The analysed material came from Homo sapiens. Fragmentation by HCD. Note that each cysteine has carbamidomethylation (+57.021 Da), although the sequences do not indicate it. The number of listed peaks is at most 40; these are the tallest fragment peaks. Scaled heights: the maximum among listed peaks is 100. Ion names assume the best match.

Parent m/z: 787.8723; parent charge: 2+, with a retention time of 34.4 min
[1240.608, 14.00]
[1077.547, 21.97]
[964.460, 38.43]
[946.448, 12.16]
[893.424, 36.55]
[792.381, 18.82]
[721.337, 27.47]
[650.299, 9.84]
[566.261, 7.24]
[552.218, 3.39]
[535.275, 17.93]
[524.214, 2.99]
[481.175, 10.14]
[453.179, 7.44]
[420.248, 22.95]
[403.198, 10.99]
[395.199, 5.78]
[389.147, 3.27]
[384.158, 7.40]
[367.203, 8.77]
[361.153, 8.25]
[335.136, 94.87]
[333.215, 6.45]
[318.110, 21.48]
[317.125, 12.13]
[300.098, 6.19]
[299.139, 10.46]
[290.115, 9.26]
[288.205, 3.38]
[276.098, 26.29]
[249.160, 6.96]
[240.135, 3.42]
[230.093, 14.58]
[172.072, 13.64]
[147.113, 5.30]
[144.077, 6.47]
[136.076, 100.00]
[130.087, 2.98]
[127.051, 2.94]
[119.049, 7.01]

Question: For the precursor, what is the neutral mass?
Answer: The calculation (m/z − 1.00728) × 2 returns 1573.730 Da.

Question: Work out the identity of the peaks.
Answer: 130.087 = y1-NH3, 136.076 = imm. Y, 144.077 = a2, 147.113 = y1, 172.072 = b2, 317.125 = b3-H2O, 318.110 = b3-NH3, 333.215 = y3, 335.136 = b3, 384.158 = internal-GYY, 420.248 = y4, 481.175 = b4-NH3, 535.275 = y5, 650.299 = y6, 721.337 = y7, 792.381 = y8, 893.424 = y9, 946.448 = y10-H2O, 964.460 = y10, 1077.547 = y11, 1240.608 = y12

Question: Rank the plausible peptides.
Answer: NGYYLATAADDSSVK, probability 99%

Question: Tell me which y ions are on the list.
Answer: y1, y3, y4, y5, y6, y7, y8, y9, y10, y11 and y12.

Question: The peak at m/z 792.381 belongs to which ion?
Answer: You are looking at y8 at m/z 792.381, which corresponds to the last 8 residues (AADDSSVK), charge 1+.

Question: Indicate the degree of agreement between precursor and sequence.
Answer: The deviation from the calculated m/z of 787.8703 is +2.6 ppm.